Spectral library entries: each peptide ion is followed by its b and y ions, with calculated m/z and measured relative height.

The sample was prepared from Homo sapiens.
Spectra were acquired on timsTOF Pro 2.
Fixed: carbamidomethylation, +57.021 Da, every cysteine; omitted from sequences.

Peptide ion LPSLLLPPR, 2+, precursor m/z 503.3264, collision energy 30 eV
	298.176 [65] <b3>
	369.224 [100] <y3>
	411.260 [82] <b4>
	482.309 [68] <y4>
	524.344 [56] <b5>
	595.393 [71] <y5>
	708.477 [55] <y6>
	795.509 [65] <y7>

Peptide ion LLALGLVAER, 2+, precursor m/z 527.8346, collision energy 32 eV
	227.175 [22] <b2>
	298.213 [23] <b3>
	304.162 [8] <y2>
	375.199 [23] <y3>
	468.318 [26] <b5>
	474.267 [21] <y4>
	581.402 [8] <b6>
	587.351 [8] <y5>
	644.373 [29] <y6>
	757.457 [35] <y7>
	828.494 [100] <y8>
	941.578 [11] <y9>

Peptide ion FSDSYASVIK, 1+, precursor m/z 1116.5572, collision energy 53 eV
	359.265 [83] <y3>
	446.297 [79] <y4>
	671.267 [54] <b6>
	758.299 [48] <b7>
	767.430 [77] <y7>
	857.368 [100] <b8>
	970.452 [71] <b9>

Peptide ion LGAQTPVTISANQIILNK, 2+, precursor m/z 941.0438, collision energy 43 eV
	370.208 [20] <b4>
	374.240 [57] <y3>
	471.256 [100] <b5>
	487.324 [47] <y4>
	568.309 [32] <b6>
	600.408 [27] <y5>
	667.377 [46] <b7>
	768.425 [25] <b8>
	842.509 [42] <y7>
	881.509 [57] <b9>
	913.547 [21] <y8>
	1000.579 [49] <y9>
	1113.663 [43] <y10>
	1153.621 [5] <b12>
	1214.710 [22] <y11>
	1281.680 [50] <b13>
	1410.832 [9] <y13>

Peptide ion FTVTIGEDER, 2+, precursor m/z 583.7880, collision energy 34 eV
	249.123 [65] <b2>
	304.162 [42] <y2>
	419.188 [26] <y3>
	449.239 [39] <b4>
	548.231 [21] <y4>
	605.253 [94] <y5>
	718.337 [36] <y6>
	819.384 [100] <y7>
	918.453 [69] <y8>
	1019.500 [23] <y9>

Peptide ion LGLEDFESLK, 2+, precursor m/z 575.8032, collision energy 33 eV
	260.197 [52] <y2>
	284.197 [48] <b3>
	347.229 [56] <y3>
	413.239 [47] <b4>
	476.271 [32] <y4>
	528.266 [34] <b5>
	738.367 [100] <y6>
	867.409 [48] <y7>
	891.409 [59] <b8>
	980.494 [14] <y8>
	1037.515 [51] <y9>

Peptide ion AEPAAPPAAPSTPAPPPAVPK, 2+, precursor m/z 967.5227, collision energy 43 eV
	298.140 [75] <b3>
	343.234 [9] <y3>
	369.177 [47] <b4>
	440.214 [77] <b5>
	537.267 [100] <b6>
	705.357 [22] <b8>
	705.429 [67] <y7>
	776.394 [64] <b9>
	1158.652 [45] <y12>
	1229.616 [12] <b14>
	1229.689 [41] <y13>
	1494.832 [47] <y16>

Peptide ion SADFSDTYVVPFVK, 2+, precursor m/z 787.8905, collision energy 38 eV
	274.103 [45] <b3>
	393.250 [23] <y3>
	421.172 [19] <b4>
	490.302 [100] <y4>
	508.204 [31] <b5>
	589.371 [30] <y5>
	688.439 [26] <y6>
	724.278 [28] <b7>
	851.503 [23] <y7>
	887.342 [24] <b8>
	952.550 [8] <y8>
	986.410 [7] <b9>
	1067.577 [18] <y9>
	1085.479 [25] <b10>
	1154.609 [17] <y10>

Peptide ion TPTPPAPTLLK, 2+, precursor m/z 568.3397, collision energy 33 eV
	300.155 [31] <b3>
	397.208 [72] <b4>
	565.298 [13] <b6>
	571.381 [44] <y5>
	642.419 [20] <y6>
	739.471 [95] <y7>
	763.398 [50] <b8>
	836.524 [100] <y8>
	876.483 [48] <b9>
	937.572 [77] <y9>
	989.567 [26] <b10>
	1034.625 [29] <y10>

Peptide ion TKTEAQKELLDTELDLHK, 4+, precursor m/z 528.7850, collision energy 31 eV
	284.172 [63] <y2>
	313.187 [44] <y5 2+>
	397.256 [57] <y3>
	458.740 [45] <b8 2+>
	460.240 [36] <b4>
	512.283 [58] <y4>
	515.282 [54] <b9 2+>
	531.277 [21] <b5>
	571.824 [66] <b10 2+>
	598.830 [46] <y10 2+>
	625.367 [100] <y5>
	629.338 [43] <b11 2+>
	659.336 [55] <b6>
	663.351 [37] <y11 2+>
	727.398 [3] <y12 2+>
	744.383 [30] <b13 2+>
	754.409 [24] <y6>
	855.457 [29] <y7>
	916.473 [36] <b8>
	970.484 [19] <y8>
	1029.557 [17] <b9>

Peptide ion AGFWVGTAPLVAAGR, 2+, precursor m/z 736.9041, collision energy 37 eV
	462.214 [46] <b4>
	473.283 [55] <y5>
	561.282 [46] <b5>
	618.303 [35] <b6>
	683.420 [34] <y7>
	719.351 [48] <b7>
	754.457 [28] <y8>
	790.388 [100] <b8>
	855.505 [53] <y9>
	912.526 [63] <y10>
	1000.525 [38] <b10>
	1011.595 [42] <y11>
	1197.674 [51] <y12>